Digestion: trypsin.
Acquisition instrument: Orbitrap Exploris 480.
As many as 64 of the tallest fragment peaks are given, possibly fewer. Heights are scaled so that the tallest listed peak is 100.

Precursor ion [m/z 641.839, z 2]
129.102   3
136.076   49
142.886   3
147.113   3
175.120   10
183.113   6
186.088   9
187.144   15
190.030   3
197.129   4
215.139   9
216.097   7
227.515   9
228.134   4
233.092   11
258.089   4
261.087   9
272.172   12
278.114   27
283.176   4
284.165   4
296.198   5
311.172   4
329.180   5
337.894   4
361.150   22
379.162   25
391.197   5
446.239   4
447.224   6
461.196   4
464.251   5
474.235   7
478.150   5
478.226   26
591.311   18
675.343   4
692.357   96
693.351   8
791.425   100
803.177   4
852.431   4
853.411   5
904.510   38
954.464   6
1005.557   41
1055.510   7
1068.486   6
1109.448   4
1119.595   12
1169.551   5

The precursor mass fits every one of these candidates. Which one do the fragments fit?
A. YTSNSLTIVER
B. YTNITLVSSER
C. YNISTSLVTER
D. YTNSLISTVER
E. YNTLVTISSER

Option E.

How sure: fairly high
Assignments: 175.120 y1 | 391.197 y3 | 478.226 y4 | 791.425 y7 | 904.510 y8 | 1005.557 y9 | 1119.595 y10 | 278.114 b2 | 379.162 b3 | 591.311 b5 | 692.357 b6 | 461.196 y4-NH3 | 261.087 b2-NH3 | 361.150 b3-H2O | 474.235 b4-H2O | 675.343 b6-NH3 | 187.144 internal-TL-CO | 197.129 internal-TL-H2O | 215.139 internal-TL | 216.097 internal-NT | 311.172 internal-NTL-H2O | 329.180 internal-NTL | 136.076 imm. Y